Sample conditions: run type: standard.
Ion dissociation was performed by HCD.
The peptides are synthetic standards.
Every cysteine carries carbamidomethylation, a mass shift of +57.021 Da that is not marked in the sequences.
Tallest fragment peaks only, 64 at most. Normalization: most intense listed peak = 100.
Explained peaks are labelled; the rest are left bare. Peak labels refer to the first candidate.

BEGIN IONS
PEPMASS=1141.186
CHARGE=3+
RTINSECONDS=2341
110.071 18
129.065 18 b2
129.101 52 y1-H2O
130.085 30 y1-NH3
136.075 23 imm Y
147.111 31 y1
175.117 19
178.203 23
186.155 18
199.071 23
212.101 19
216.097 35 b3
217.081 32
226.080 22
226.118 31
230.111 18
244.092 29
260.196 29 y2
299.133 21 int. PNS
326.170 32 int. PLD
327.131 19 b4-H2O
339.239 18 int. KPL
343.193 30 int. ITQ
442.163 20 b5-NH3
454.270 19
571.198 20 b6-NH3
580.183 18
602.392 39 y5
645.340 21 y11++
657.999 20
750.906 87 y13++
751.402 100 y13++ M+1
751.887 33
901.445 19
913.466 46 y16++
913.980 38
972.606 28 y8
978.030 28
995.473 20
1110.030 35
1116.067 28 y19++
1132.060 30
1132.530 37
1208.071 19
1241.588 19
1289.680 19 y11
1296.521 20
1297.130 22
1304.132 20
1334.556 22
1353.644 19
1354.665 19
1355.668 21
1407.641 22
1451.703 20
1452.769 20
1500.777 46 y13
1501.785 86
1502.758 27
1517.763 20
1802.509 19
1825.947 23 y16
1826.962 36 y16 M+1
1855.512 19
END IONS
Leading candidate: GASENEEEDDDYNKPLDPNSDDEKITQLLK (very likely)
Mods: none | Chemical formula: C142H221N37O61 | Calculated monoisotopic mass: 3420.5329 Da | Intensity explained: 47%